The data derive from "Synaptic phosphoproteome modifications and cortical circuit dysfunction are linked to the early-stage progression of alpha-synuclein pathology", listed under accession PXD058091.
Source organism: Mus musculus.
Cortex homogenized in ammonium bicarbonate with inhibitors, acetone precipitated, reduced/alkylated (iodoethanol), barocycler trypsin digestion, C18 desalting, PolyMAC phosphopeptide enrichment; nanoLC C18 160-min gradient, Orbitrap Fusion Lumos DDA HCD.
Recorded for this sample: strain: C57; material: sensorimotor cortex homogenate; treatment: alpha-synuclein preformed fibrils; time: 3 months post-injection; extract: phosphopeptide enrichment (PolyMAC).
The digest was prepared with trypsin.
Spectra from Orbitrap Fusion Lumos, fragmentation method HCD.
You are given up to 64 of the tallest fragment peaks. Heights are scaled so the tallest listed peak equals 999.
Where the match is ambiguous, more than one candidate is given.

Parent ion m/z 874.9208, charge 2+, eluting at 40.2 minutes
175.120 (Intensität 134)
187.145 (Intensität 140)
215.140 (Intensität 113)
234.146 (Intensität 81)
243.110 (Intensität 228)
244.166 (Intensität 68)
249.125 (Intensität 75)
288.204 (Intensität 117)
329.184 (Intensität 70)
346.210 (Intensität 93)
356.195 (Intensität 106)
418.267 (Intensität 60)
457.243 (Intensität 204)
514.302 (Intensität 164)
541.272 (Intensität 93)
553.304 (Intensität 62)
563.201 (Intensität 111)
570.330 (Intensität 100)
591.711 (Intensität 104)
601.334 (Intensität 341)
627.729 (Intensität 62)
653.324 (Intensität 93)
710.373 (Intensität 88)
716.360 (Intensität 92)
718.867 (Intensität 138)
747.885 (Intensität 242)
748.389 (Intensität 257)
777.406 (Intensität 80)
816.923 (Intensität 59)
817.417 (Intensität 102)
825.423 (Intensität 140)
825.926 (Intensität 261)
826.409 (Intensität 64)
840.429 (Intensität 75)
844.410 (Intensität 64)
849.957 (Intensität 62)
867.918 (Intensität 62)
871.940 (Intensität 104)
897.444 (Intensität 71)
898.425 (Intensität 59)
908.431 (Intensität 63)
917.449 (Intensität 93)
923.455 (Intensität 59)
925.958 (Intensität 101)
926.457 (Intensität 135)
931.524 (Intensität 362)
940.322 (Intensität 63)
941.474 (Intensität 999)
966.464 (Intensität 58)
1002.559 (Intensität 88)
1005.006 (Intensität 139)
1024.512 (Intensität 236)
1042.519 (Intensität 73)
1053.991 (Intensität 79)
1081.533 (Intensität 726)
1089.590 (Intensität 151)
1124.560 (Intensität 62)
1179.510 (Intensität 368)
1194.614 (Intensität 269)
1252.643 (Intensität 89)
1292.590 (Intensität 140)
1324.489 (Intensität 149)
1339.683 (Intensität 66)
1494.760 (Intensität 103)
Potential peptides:
1) TLNQLGT[Phospho]PQDSPELR - 99%
Molecular formula: C70H118N21O29P | Calculated monoisotopic mass: 1747.8142 Da | Precursor error: +7.3 ppm | Cleavages seen: 10 of 14 | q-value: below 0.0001 | Source protein: Syntaxin-7 (Stx7, O70439) | Location: 35-49
Peak annotations:
  941.474 y8
  1081.533 y10-H3PO4
  1179.510 y10
  601.334 y5
  1194.614 y11-H3PO4
  825.926 p-H3PO4²⁺
  1024.512 y9-H3PO4
  243.110 internal-NQ
  457.243 b4
  514.302 y4
  187.145 a2
  1292.590 y11
  718.867 y13-H3PO4²⁺
  175.120 y1
  288.204 y2
  215.140 b2
  356.195 internal-LNQ
  570.330 b5
  541.272 y10-H3PO4²⁺
  716.360 y6
  329.184 b3
  826.409 y7-H2O
  553.304 b5-NH3
  923.455 y8-H2O